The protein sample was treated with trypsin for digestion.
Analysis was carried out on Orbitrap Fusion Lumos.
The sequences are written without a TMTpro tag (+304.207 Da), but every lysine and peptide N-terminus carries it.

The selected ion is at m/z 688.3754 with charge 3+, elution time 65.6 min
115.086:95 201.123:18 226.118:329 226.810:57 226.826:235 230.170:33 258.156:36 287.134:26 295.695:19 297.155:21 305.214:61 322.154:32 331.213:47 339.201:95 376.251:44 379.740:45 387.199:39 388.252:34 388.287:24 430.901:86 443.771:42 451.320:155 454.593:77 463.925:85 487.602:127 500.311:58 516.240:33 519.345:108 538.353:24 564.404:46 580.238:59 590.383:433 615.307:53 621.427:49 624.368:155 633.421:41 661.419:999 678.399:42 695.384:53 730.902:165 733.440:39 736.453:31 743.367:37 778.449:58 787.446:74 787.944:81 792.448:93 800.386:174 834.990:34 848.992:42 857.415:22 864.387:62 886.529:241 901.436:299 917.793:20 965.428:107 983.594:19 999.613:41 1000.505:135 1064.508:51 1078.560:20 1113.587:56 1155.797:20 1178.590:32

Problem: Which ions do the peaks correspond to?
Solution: {"661.419": "b_4", "590.383": "b_3", "901.436": "y_8-CH4SO", "886.529": "b_6", "800.386": "y_7-CH4SO", "1000.505": "y_9-CH4SO", "519.345": "b_2", "965.428": "y_8", "339.201": "internal-PQL", "864.387": "y_7", "305.214": "tag ion", "580.238": "y_4", "1113.587": "y_10-CH4SO", "615.307": "y_5-CH4SO", "1064.508": "y_9", "633.421": "a_4", "999.613": "b_7", "387.199": "y_3-CH4SO", "743.367": "y_6-CH4SO", "258.156": "y_2-CH4SO", "516.240": "y_4-CH4SO", "322.154": "y_2", "287.134": "internal-TGQ", "297.155": "internal-APQ"}

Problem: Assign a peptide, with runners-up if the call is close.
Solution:
1. TLAAPQLVTGQVEEM(+15.99)R - 99%

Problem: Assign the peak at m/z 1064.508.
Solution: The ion observed at m/z 1064.508 is y_9. It represents the last 9 residues (VTGQVEEMR), charge 1+.

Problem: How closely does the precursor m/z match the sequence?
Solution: The error is -0.5 ppm relative to the theoretical m/z of 688.3757.